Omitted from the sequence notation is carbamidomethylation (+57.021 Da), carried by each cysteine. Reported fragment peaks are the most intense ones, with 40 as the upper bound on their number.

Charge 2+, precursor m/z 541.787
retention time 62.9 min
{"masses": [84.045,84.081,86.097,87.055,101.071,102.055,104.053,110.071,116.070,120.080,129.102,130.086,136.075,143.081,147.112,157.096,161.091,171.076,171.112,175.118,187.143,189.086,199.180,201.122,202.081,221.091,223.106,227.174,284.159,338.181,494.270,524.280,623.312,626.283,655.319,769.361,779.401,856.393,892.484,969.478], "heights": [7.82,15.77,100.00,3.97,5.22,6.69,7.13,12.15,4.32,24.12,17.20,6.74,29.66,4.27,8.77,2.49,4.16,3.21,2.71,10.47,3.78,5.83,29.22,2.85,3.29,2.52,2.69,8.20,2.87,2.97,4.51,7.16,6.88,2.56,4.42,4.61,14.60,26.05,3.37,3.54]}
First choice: LLSNMSVYR (high, 99%)
Formula: C47H79N13O14S
Calculated monoisotopic mass: 1081.5590 Da
Share of listed intensity explained: 58%
Backbone bonds with an ion: 7 of 8
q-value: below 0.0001
From protein: Plakophilin 1b (PKP1, A0A671YUV4)
Location: 160-168
Species: Sparus aurata
Order taken from the database: S6-V7
Peak identities:
86.097: immonium L/I
87.055: immonium N
104.053: immonium M
136.075: immonium Y
175.118: y1
199.180: a2
201.122: LS internal
202.081: SN internal
227.174: b2
338.181: y2
524.280: y4
655.319: y5
769.361: y6
856.393: y7
969.478: y8

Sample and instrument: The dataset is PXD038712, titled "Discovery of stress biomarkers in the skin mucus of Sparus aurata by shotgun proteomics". The sample is from Sparus aurata. Conditions of this sample: material: skin mucus; treatment: hypoxia. The digestion used trypsin. The spectra were recorded on Q Exactive.